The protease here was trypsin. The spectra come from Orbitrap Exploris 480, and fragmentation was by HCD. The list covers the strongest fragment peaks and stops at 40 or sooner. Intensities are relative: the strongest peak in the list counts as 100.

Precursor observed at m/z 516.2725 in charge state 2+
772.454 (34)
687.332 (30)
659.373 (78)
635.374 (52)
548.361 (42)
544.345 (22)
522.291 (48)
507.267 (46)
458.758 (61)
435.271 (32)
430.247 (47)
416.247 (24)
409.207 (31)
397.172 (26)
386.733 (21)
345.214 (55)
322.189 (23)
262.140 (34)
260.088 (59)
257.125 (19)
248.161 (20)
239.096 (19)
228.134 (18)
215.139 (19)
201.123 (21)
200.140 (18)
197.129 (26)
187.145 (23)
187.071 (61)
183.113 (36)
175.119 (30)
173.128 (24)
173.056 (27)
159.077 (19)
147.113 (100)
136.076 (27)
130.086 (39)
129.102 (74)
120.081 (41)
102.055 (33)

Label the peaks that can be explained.
147.113  y1 +K
262.140  y2 +D
409.207  y3 +F
522.291  y4 +L
635.374  y5 +I
397.172  b4
129.102  y1-H2O
130.086  y1-NH3
183.113  a2
507.267  p-H2O++
102.055  immonium E
120.081  immonium F

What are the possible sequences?
(pyro)-QVGEILFDK 0.99